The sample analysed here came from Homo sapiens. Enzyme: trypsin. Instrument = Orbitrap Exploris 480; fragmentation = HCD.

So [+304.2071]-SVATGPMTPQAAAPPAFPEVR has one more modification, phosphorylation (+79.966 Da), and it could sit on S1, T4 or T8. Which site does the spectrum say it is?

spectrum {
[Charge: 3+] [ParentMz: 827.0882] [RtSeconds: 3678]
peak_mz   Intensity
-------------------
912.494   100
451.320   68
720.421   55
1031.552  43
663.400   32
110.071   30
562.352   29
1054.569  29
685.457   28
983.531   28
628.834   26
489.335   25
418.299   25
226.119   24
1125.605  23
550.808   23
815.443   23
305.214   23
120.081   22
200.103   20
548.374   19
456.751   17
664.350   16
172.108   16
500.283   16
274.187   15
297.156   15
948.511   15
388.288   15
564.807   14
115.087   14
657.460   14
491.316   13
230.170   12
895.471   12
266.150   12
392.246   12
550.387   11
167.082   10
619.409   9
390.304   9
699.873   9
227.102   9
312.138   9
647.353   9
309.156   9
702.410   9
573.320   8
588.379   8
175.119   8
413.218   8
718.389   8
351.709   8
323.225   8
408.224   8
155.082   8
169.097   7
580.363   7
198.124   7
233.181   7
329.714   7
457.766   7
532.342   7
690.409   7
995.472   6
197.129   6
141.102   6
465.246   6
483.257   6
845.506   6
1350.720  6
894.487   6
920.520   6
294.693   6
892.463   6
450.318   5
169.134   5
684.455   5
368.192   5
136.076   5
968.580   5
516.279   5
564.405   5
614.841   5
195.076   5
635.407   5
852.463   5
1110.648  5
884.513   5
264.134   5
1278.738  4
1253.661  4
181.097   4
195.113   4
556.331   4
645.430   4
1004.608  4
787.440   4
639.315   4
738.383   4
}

Evidence: b4 at 663.400, b5 at 720.421 and b7 at 948.511. Fits T8. Does not fit T4. The site that agrees with b3 at 562.352, b4 at 663.400 and b5 at 720.421 is T8 and not S1. The peptide is [+304.2071]-SVATGPMT[+79.9663]PQAAAPPAFPEVR, with the modification on T8.

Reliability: almost certain, 99%
Fragment ions: y8 (912.494); b5 (720.421); b8-H3PO4 (1031.552); b4 (663.400); b3 (562.352); y10 (1054.569); y9 (983.531); internal PQ (226.119); y11 (1125.605); y7 (815.443); whole tag (305.214); imm F (120.081); internal QA (200.103); y8++ (456.751); internal QA-CO (172.108); y4 (500.283); y2 (274.187); internal PQA (297.156); b7 (948.511); b2 (491.316); y8-NH3 (895.471); internal APP (266.150); b1 (392.246); internal PE (227.102); y5 (647.353); b5-H2O (702.410); y1 (175.119); internal PPAF (413.218); y6 (718.389); y7++ (408.224); internal GP (155.082); internal AP (169.097); internal PQ-CO (198.124); internal AP-CO (141.102); y4-NH3 (483.257); y13 (1350.720); y8-H2O (894.487); a7 (920.520); internal PQAA (368.192); a4 (635.407); y12 (1253.661); internal PP (195.113); internal PPAFPE (639.315)